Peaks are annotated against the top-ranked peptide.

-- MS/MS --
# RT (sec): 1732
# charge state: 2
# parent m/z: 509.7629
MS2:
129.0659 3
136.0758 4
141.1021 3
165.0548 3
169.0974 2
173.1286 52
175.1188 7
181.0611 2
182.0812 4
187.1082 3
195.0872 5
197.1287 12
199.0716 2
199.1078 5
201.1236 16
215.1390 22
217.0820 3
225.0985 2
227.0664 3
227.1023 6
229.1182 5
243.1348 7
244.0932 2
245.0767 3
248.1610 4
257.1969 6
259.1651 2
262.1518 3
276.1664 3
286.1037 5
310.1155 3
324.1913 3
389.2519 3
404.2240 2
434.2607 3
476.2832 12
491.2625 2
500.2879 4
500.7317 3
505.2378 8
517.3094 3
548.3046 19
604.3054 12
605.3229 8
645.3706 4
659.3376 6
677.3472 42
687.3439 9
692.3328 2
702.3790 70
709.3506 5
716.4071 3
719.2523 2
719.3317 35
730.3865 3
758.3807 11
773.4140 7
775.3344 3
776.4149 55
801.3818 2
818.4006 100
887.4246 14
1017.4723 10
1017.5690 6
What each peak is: 175.12 (y1+), 262.15 (y2+), 505.24 (y4+), 604.31 (y5+), 719.33 (y6+), 818.40 (y7+), 201.12 (b2+), 801.38 (y7-NH3+), 173.13 (a2+)
Matches:
1. TVVDVNESR [0.99]
Elemental formula: C41H71N13O17
Calculated mass: 1017.5091 Da
From protein: UDP-glucose 6-dehydrogenase (UGDH, O60701)
Protein positions: 33-41

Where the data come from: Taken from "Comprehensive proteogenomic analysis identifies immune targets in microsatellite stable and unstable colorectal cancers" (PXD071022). Species: Homo sapiens. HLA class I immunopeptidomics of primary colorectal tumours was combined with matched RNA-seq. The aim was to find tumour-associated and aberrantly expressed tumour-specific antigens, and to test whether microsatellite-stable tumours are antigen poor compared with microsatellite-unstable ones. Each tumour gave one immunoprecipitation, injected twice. Experimental condition: material: primary tumor tissue (colon); clinical group: colorectal adenocarcinoma; extract: HLA class I peptides (W6/32 immunoprecipitation). Enzyme: none (no digestion step). MS instrument: Orbitrap Ascend.